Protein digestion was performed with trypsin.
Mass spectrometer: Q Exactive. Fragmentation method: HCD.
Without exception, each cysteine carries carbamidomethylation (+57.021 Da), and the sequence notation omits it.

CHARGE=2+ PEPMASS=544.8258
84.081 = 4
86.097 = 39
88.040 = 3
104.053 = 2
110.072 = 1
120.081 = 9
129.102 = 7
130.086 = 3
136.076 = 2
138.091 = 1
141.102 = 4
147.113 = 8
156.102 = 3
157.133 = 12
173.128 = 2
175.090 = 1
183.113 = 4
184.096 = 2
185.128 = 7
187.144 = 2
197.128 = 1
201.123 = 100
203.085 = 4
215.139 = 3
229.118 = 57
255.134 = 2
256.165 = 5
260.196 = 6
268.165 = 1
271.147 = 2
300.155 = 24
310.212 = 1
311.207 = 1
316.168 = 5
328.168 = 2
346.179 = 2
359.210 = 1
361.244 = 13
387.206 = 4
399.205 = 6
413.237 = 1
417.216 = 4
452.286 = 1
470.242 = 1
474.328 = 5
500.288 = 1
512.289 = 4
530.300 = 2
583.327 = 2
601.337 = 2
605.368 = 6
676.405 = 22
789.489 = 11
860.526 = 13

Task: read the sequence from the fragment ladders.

The precursor sits at m/z 544.8258 with charge 2+, so the neutral mass is 1087.637 Da.

Reading the y ions from the C-terminus, with water plus a proton (19.018) as the start:
y1 147.113: +128.095 = K
y2 260.196: +113.083 = L/I
y3 361.244: +101.048 = T
y4 474.328: +113.084 = L/I
y5 605.368: +131.040 = M
y6 676.405: +71.037 = A
y7 789.489: +113.084 = L/I
y8 860.526: +71.037 = A
From the last y ion up to MH+: 228.12 = a mass that would fit D + L/I, or E + V

From the N-terminus, the b series, with one proton (1.007) as its origin:
b2 229.118: +228.111 = a mass that would fit D + L/I, or E + V, or M + P
b3 300.155: +71.037 = A
b4 413.237: +113.082 = L/I

These steps get as far as [gap 228.111]ALAMLTLK, leaving the gaps open. L = Leu or Ile.

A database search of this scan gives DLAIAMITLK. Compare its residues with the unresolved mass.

228.111 Da is DL, whose residues add up to 228.111.
Calculated mass 1087.631 Da; observed 1087.637 Da.

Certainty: 99%
Assigned peaks: [(84.08, "imm K-NH3"), (86.10, "imm L/I"), (88.04, "a1"), (104.05, "imm M"), (129.10, "y1-H2O"), (130.09, "y1-NH3"), (147.11, "y1"), (157.13, "internal LA-CO"), (175.09, "internal AM-CO"), (185.13, "internal LA"), (187.14, "internal IT-CO"), (197.13, "internal IT-H2O"), (201.12, "a2"), (203.09, "internal AM"), (215.14, "internal IT"), (229.12, "b2"), (256.17, "internal AIA"), (260.20, "y2"), (300.16, "b3"), (316.17, "internal IAM"), (328.17, "internal MIT-H2O"), (346.18, "internal MIT"), (361.24, "y3"), (387.21, "internal AIAM"), (413.24, "b4"), (417.22, "internal AMIT"), (474.33, "y4"), (605.37, "y5"), (676.41, "y6"), (789.49, "y7"), (860.53, "y8")]